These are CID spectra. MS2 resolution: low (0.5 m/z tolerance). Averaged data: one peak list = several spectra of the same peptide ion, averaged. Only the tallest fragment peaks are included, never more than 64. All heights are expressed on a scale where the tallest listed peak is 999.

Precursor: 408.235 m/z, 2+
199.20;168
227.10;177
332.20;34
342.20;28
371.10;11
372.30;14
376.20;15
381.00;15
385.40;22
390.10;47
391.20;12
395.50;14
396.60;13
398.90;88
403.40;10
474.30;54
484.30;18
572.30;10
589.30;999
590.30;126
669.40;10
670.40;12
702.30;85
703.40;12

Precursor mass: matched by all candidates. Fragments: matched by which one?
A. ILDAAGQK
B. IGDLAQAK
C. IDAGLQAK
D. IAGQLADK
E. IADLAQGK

Answer: A
b and y ions matched to peaks: 9 for A, 3 for B, 2 for C, 2 for D and 5 for E.

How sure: almost certain
Assigned peaks:
199.20  a2
227.10  b2
332.20  y3
342.20  b3
398.90  p-H2O++
474.30  y5
484.30  b5
589.30  y6
590.30  y6 13C
669.40  b7
702.30  y7
703.40  y7 13C